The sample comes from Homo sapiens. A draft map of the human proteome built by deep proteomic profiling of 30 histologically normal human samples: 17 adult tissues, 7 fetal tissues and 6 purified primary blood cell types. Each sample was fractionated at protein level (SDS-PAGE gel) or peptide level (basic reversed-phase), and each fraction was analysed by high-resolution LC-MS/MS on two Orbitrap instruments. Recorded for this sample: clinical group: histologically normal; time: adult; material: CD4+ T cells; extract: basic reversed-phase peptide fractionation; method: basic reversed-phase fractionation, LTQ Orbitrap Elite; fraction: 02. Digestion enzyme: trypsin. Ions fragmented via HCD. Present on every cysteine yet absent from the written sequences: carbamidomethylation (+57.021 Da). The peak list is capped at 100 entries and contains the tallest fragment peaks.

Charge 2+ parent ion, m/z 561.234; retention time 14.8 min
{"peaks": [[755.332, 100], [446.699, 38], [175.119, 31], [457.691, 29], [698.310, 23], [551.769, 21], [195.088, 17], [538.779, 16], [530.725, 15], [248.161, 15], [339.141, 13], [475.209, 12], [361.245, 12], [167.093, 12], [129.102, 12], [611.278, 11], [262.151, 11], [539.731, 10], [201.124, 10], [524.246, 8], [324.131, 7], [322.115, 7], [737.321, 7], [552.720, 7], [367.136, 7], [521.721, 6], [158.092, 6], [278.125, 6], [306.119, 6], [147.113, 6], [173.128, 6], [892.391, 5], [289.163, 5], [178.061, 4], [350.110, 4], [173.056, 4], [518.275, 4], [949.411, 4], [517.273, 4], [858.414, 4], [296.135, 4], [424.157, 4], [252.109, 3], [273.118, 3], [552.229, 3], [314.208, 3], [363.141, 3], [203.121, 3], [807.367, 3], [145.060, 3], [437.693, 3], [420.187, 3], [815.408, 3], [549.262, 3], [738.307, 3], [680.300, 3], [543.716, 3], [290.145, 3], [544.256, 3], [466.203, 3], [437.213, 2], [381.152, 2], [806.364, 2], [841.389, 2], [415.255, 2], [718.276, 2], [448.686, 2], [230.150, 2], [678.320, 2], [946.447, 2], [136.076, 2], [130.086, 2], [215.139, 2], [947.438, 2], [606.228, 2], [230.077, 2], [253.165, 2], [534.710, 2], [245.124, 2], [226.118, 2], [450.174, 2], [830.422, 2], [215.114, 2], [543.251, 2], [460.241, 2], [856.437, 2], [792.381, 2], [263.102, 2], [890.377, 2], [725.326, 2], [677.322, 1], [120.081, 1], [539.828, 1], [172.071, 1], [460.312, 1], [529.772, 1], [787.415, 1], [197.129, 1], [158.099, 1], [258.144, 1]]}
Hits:
- (+43.01)-EGHGSSSFDR (confidence 99%)
Explained intensity: 53% | Precursor neutral mass: 1120.453 Da | Residues the ladder does not order: none
What each peak is: 755.332 y7, 446.699 y8++, 175.119 y1, 698.310 y6, 195.088 int. GH, 339.141 a3, 475.209 y9++, 167.093 int. GH-CO, 611.278 y5, 524.246 y4, 737.321 y7-H2O, 552.720 parent-NH3++, 367.136 b3, 158.092 y1-NH3, 892.391 y8, 173.056 b1, 949.411 y9, 424.157 b4, 252.109 int. GHG, 273.118 y2-NH3, 552.229 parent-H2O++, 145.060 a1, 437.693 y8-H2O++, 420.187 y3-NH3, 738.307 y7-NH3, 680.300 y6-H2O, 290.145 y2, 466.203 y9-H2O++, 437.213 y3, 230.077 b2, 263.102 int. FD, 120.081 imm F